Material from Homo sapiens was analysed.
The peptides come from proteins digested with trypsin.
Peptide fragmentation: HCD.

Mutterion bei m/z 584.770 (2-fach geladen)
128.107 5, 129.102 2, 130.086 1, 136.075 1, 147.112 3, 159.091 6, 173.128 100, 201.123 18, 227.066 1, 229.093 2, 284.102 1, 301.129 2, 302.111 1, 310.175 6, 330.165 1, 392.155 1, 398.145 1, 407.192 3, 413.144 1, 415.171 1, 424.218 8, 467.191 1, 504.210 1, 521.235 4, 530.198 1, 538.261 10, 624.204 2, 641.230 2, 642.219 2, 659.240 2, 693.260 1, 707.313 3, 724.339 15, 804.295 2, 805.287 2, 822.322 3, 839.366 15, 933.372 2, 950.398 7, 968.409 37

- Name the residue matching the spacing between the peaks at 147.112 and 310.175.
  The interval measures 163.063 and matches tyrosine (Y), residue mass 163.063.

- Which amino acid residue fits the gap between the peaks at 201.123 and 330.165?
  A gap of 129.042 fits glutamate (E), residue mass 129.043.

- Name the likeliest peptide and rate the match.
  SIEDWNNYK
Match confidence: 90%

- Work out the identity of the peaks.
  129.10 = y1-H2O | 130.09 = y1-NH3 | 136.08 = imm Y | 147.11 = y1 | 159.09 = imm W | 173.13 = a2 | 201.12 = b2 | 229.09 = int NN | 301.13 = int WN | 302.11 = int DW | 310.18 = y2 | 330.17 = b3 | 392.16 = int NNY | 407.19 = y3-NH3 | 415.17 = int WNN | 424.22 = y3 | 521.24 = y4-NH3 | 530.20 = int DWNN | 538.26 = y4 | 707.31 = y5-NH3 | 724.34 = y5 | 839.37 = y6 | 950.40 = y7-H2O | 968.41 = y7

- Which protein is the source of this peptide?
  HLA class II histocompatibility antigen, DQ beta 2 chain (HLA-DQB2, P05538), residues 88 to 96.

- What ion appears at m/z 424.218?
  The ion observed at m/z 424.218 is y3. It represents the last 3 residues (NYK), charge 1+.

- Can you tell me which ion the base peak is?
  m/z 173.128 represents a2, namely the first 2 residues (SI), charge 1+, minus CO.

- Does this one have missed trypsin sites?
  Zero.